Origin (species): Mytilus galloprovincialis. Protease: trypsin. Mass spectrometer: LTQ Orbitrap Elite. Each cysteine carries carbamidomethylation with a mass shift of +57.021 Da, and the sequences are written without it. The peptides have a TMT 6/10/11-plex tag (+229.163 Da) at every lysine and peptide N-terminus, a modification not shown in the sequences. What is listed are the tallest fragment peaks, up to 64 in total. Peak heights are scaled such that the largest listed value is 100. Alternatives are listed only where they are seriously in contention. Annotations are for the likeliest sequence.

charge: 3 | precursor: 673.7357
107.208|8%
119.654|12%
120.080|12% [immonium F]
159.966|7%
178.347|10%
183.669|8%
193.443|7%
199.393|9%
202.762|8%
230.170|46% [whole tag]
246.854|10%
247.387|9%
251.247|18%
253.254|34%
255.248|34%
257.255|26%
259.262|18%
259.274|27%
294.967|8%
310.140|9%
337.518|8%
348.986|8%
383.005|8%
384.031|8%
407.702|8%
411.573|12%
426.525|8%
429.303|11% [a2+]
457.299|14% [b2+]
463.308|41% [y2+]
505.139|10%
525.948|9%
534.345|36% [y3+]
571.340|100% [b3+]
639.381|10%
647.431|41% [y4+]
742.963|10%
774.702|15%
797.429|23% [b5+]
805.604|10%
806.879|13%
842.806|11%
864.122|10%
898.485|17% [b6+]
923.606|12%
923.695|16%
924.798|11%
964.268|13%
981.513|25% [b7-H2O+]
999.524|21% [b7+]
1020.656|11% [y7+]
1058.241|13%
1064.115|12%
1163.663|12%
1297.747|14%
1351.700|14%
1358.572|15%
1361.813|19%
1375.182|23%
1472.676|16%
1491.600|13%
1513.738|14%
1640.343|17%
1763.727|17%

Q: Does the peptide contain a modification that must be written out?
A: No, none.

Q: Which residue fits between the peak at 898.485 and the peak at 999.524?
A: The spacing of 101.039 matches threonine (T), whose residue mass is 101.048.

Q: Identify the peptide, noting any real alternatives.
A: NLNPETTLFIIASK
Reliability: 0.99

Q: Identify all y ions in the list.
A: y2, y3, y4 and y7.

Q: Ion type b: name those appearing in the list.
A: b2, b3, b5, b6 and b7.